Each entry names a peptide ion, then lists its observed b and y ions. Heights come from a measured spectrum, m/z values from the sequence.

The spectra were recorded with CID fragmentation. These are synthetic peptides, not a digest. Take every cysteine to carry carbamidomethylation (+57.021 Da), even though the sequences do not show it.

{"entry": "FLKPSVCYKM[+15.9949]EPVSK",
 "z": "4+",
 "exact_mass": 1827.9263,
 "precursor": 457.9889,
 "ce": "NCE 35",
 "peakList": {"147.113": [26, "y1"],"215.637": [130, "y4++"],"234.145": [143, "y2"],"243.657": [13, "b4++"],"261.160": [272, "b2"],"287.173": [13, "b5++"],"333.213": [65, "y3"],"336.708": [91, "b6++"],"353.676": [52, "y6++"],"375.204": [26, "b9+++"],"386.516": [182, "y9+++"],"389.255": [13, "b3"],"416.723": [91, "b7++"],"417.723": [117, "y7++"],"419.539": [39, "y10+++"],"424.216": [39, "b10+++"],"430.266": [311, "y4"],"467.230": [78, "b11+++"],"480.900": [91, "y12+++"],"486.307": [13, "b4"],"498.255": [13, "b8++"],"499.255": [493, "y8++"],"523.599": [830, "y13+++"],"532.604": [26, "b13+++"],"559.309": [26, "y5"],"561.293": [610, "y14+++"],"562.302": [143, "b9++"],"573.340": [104, "b5"],"579.270": [999, "y9++"],"628.804": [78, "y10++"],"635.820": [39, "b10++"],"672.408": [182, "b6"],"700.341": [156, "b11++"],"706.344": [39, "y6"],"720.847": [675, "y12++"],"748.867": [26, "b12++"],"798.402": [26, "b13++"],"832.439": [13, "b7"],"995.502": [13, "b8"]}}

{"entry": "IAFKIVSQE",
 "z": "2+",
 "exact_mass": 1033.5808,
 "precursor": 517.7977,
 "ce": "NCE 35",
 "peakList": {"148.060": [20, "y1"],"185.128": [190, "b2"],"276.119": [90, "y2"],"287.192": [40, "b5++"],"332.197": [60, "b3"],"363.151": [649, "y3"],"380.242": [10, "b7++"],"425.737": [80, "y7++"],"444.271": [150, "b8++"],"460.292": [90, "b4"],"461.256": [50, "y8++"],"462.219": [100, "y4"],"573.376": [100, "b5"],"575.304": [100, "y5"],"672.444": [999, "b6"],"703.398": [120, "y6"],"759.476": [120, "b7"],"850.467": [629, "y7"],"887.535": [250, "b8"],"921.504": [70, "y8"]}}

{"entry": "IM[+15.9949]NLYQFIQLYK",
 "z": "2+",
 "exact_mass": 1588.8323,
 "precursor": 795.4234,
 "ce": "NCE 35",
 "peakList": {"261.127": [120, "b2"],"310.176": [120, "y2"],"375.170": [220, "b3"],"423.260": [140, "y3"],"488.254": [260, "b4"],"551.319": [350, "y4"],"651.317": [150, "b5"],"664.403": [200, "y5"],"665.364": [70, "y10++"],"738.881": [130, "y11++"],"779.376": [120, "b6"],"811.471": [290, "y6"],"926.444": [100, "b7"],"939.530": [490, "y7"],"1039.528": [180, "b8"],"1102.593": [999, "y8"],"1167.587": [130, "b9"],"1215.677": [120, "y9"],"1280.671": [160, "b10"],"1329.720": [549, "y10"],"1443.734": [200, "b11"]}}

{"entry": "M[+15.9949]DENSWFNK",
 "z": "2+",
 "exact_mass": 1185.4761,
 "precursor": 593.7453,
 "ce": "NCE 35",
 "peakList": {"261.156": [522, "y2"],"263.070": [461, "b2"],"392.112": [615, "b3"],"408.224": [999, "y3"],"462.714": [31, "y7++"],"506.155": [323, "b4"],"681.336": [599, "y5"],"779.266": [353, "b6"],"795.378": [922, "y6"],"924.421": [676, "y7"],"926.335": [323, "b7"],"1039.448": [184, "y8"],"1040.378": [277, "b8"]}}

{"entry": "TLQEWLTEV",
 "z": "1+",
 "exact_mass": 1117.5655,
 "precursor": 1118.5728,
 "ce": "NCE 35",
 "peakList": {"472.240": [22, "b4"],"647.340": [76, "y5"],"658.320": [185, "b5"],"771.404": [445, "b6"],"776.383": [22, "y6"],"872.451": [293, "b7"],"904.441": [65, "y7"],"1001.494": [999, "b8"]}}

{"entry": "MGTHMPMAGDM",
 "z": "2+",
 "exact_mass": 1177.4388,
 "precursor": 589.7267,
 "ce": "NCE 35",
 "peakList": {"265.085": [170, "y2"],"322.107": [90, "y3"],"328.138": [10, "b6++"],"393.144": [170, "y4"],"393.658": [30, "b7++"],"427.176": [60, "b4"],"429.177": [80, "b8++"],"445.172": [20, "y8++"],"457.688": [50, "b9++"],"495.696": [20, "y9++"],"515.201": [999, "b10++"],"524.184": [90, "y5"],"558.216": [999, "b5"],"621.237": [340, "y6"],"655.269": [40, "b6"],"752.278": [80, "y7"],"786.310": [390, "b7"],"857.347": [490, "b8"],"889.336": [10, "y8"],"914.368": [210, "b9"],"990.384": [10, "y9"],"1029.395": [320, "b10"],"1047.406": [40, "y10"]}}

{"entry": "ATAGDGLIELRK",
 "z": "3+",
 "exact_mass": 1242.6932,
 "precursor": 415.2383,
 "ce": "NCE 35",
 "peakList": {"173.092": [110, "b2"],"500.793": [110, "y9++"],"536.311": [999, "y10++"],"586.835": [100, "y11++"]}}

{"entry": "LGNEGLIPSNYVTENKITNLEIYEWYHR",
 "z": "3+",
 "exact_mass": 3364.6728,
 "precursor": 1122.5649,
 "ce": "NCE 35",
 "peakList": {"661.320": [10, "y4"],"697.388": [20, "b7"],"953.426": [30, "y6"],"1055.024": [20, "y16++"],"1066.510": [20, "y7"],"1104.558": [10, "y17++"],"1195.553": [20, "y8"],"1286.627": [10, "y20++"],"1335.153": [999, "y21++"],"1391.695": [180, "y22++"],"1448.237": [30, "y23++"],"1476.748": [80, "y24++"],"1523.728": [20, "y11"]}}

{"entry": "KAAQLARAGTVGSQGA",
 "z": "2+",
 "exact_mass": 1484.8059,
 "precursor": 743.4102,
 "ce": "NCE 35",
 "peakList": {"271.176": [40, "b3"],"275.135": [50, "y3"],"362.167": [20, "y4"],"399.235": [20, "b4"],"419.188": [130, "y5"],"484.785": [60, "b10++"],"512.319": [130, "b5"],"518.257": [130, "y6"],"534.320": [100, "b11++"],"544.296": [10, "y12++"],"562.830": [60, "b12++"],"583.356": [140, "b6"],"606.346": [160, "b13++"],"608.326": [20, "y13++"],"619.305": [70, "y7"],"643.844": [40, "y14++"],"670.376": [999, "b14++"],"676.326": [110, "y8"],"679.363": [50, "y15++"],"698.886": [290, "b15++"],"747.363": [30, "y9"],"810.494": [210, "b8"],"867.516": [180, "b9"],"903.464": [320, "y10"],"968.564": [180, "b10"],"974.501": [480, "y11"],"1067.632": [739, "b11"],"1087.585": [260, "y12"],"1124.653": [170, "b12"],"1211.686": [130, "b13"],"1215.644": [130, "y13"],"1286.681": [200, "y14"],"1339.744": [10, "b14"],"1357.718": [190, "y15"]}}

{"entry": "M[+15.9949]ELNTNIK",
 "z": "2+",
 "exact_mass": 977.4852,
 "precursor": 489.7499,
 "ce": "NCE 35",
 "peakList": {"147.113": [29, "y1"],"260.197": [86, "y2"],"277.085": [371, "b2"],"351.711": [29, "y6++"],"374.240": [57, "y3"],"390.169": [314, "b3"],"475.287": [200, "y4"],"504.212": [57, "b4"],"589.330": [714, "y5"],"702.414": [999, "y6"],"831.457": [114, "y7"],"832.387": [143, "b7"]}}

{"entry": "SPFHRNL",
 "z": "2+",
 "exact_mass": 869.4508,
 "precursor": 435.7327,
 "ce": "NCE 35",
 "peakList": {"185.092": [130, "b2"],"246.145": [30, "y2"],"270.156": [140, "y4++"],"313.164": [30, "b5++"],"332.160": [100, "b3"],"343.690": [999, "y5++"],"370.185": [300, "b6++"],"392.217": [679, "y6++"],"402.246": [270, "y3"],"469.219": [80, "b4"],"539.305": [699, "y4"],"625.320": [70, "b5"],"686.373": [390, "y5"],"739.363": [10, "b6"]}}

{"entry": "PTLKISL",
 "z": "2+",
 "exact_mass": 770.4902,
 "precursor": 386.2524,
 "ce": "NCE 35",
 "peakList": {"132.102": [90, "y1"],"199.108": [310, "b2"],"219.134": [180, "y2"],"277.189": [10, "b5++"],"312.192": [170, "b3"],"320.705": [120, "b6++"],"332.218": [40, "y3"],"337.726": [30, "y6++"],"440.287": [100, "b4"],"460.313": [150, "y4"],"553.371": [150, "b5"],"573.397": [999, "y5"],"640.403": [180, "b6"],"674.445": [599, "y6"]}}

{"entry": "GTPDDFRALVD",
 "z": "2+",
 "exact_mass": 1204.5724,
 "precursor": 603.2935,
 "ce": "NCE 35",
 "peakList": {"233.113": [30, "y2"],"487.241": [20, "b9++"],"524.259": [999, "y9++"],"536.775": [220, "b10++"],"573.336": [10, "y5"],"720.404": [20, "y6"],"789.353": [30, "b7"],"973.474": [80, "b9"],"1047.510": [40, "y9"]}}

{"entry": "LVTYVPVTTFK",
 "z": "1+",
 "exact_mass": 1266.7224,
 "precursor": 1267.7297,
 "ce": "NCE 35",
 "peakList": {"395.229": [20, "y3"],"477.271": [30, "b4"],"496.277": [90, "y4"],"576.339": [40, "b5"],"673.392": [20, "b6"],"692.398": [999, "y6"],"772.460": [20, "b7"],"791.466": [80, "y7"],"873.508": [30, "b8"],"954.529": [70, "y8"],"974.556": [20, "b9"],"1055.577": [120, "y9"],"1121.624": [20, "b10"]}}